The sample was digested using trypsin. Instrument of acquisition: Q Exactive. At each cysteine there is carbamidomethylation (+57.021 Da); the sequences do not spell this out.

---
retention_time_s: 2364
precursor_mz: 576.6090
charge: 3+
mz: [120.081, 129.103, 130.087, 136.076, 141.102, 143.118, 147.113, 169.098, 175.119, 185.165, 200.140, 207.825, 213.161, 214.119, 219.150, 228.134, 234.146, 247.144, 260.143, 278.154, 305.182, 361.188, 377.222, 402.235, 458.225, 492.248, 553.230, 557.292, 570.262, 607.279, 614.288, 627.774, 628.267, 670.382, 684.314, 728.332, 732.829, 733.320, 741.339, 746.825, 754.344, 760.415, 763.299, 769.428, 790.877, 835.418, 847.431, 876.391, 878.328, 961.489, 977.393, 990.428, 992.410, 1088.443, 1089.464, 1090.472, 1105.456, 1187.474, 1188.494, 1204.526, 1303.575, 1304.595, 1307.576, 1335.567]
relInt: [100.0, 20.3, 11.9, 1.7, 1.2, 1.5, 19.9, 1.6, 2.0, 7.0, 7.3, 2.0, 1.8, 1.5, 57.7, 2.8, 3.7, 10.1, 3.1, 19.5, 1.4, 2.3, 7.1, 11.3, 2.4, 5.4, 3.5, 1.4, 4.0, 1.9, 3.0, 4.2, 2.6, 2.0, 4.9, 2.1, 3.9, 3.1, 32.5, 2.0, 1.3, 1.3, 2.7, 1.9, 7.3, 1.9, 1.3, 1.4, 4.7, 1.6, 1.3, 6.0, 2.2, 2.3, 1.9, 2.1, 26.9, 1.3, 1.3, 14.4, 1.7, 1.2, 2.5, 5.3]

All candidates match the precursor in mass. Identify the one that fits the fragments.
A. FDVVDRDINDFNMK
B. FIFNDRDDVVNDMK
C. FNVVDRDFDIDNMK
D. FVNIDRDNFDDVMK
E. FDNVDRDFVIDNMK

FVNIDRDNFDDVMK, candidate D. Matching the b and y ions to the spectrum gives 3 for A, 3 for B, 5 for C, 13 for D and 3 for E.

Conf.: confident
Peak labels: 147.113 [y1]; 278.154 [y2]; 377.222 [y3]; 492.248 [y4]; 607.279 [y5]; 754.344 [y6]; 570.262 [y9++]; 627.774 [y10++]; 684.314 [y11++]; 741.339 [y12++]; 790.877 [y13++]; 247.144 [b2]; 361.188 [b3]; 129.103 [y1-H2O]; 130.087 [y1-NH3]; 260.143 [y2-H2O]; 732.829 [y12-NH3++]; 219.150 [a2]; 200.140 [internal NI-CO]; 214.119 [internal VN]; 228.134 [internal NI]; 120.081 [imm F]